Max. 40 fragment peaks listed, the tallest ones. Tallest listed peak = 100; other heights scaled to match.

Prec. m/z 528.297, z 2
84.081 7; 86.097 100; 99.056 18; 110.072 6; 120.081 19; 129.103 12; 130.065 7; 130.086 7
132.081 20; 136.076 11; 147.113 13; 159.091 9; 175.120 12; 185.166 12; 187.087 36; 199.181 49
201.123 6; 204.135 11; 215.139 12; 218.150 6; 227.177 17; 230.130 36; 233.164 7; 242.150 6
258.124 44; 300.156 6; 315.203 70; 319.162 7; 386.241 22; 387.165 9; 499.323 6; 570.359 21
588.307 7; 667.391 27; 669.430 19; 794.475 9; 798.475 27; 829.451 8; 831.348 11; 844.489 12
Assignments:
  147.113 y1 +K
  218.150 y2 +A
  315.203 y3 +P
  386.241 y4 +A
  499.323 y5 +L
  570.359 y6 +A
  669.430 y7 +V
  798.475 y8 +E
  258.124 b2 +AW
  387.165 b3 +E
  129.103 y1-H2O
  130.086 y1-NH3
  201.123 y2-NH3
  230.130 a2
  300.156 internal EVA
  84.081 imm K-NH3
  86.097 imm L/I
  159.091 imm W
Best match: AWEVALAPAK, probability 99%
Modified residues: none | Calculated monoisotopic mass: 1054.5811 Da | Share of listed intensity explained: 57% | Cleavages seen: 8 of 9 | Stretches of unproven order: A1-W2

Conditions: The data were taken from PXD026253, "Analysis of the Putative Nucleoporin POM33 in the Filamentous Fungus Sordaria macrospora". Material from Sordaria macrospora was analysed. Experimental condition: material: mycelium; medium: biomalt maize medium (BMM), liquid; time: 3 days growth; extract: anti-TagRFP-T pulldown, in-gel tryptic digest. Protease used: trypsin. MS/MS acquired on Q Exactive HF. Fragment m/z values are singly charged equivalents where a charge could be assigned, and as recorded otherwise.